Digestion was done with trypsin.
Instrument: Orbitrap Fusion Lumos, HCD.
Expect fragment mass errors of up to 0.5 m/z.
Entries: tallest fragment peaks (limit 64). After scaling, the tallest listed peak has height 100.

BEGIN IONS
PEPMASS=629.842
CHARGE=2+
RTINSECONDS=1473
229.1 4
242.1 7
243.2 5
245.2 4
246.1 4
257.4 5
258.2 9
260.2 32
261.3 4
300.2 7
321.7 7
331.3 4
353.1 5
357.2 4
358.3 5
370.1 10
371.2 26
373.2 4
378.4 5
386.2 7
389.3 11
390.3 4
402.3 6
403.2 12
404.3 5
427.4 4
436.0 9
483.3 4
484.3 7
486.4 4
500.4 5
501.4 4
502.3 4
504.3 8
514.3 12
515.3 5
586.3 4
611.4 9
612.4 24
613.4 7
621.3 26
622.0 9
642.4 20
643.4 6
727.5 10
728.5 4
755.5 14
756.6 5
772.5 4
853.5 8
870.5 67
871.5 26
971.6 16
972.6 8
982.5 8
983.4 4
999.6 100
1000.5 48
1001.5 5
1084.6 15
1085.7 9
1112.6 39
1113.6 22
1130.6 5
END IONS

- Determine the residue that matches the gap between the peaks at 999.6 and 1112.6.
  The observed gap, 113.0, agrees with the residue mass of leucine or isoleucine (L/I), 113.1.

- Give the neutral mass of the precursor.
  1257.669 Da, calculated as (m/z − 1.00728) × 2.

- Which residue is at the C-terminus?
  Lysine [K].

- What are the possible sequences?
  RTQQQLDELK
Match probability: 99%

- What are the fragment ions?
  y2-18 = 242.1; b2 = 258.2; y2 = 260.2; a3 = 358.3; y3-18 = 371.2; y6^2 = 373.2; b3 = 386.2; y3 = 389.3; y3 M+1 = 390.3; b7^2 = 436.0; y4 = 504.3; b4 = 514.3; b4 M+1 = 515.3; b5 = 642.4; b5 M+1 = 643.4; a6 or y6-18 = 727.5; b6 = 755.5; b6 M+1 = 756.6; b7-17 = 853.5; b7 = 870.5; b7 M+1 = 871.5; b8-17 = 982.5; b8-17 M+1 = 983.4; b8 = 999.6; b8 M+1 = 1000.5; y9-18 or a9 = 1084.6; b9 = 1112.6; b9 M+1 = 1113.6

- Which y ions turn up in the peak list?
  y2, y3, y4 and y6.

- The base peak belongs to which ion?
  m/z 999.6 is labelled b8, which refers to the first 8 residues (RTQQQLDE), charge 1+.

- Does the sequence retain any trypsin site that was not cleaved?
  Missed sites: 1, after R1.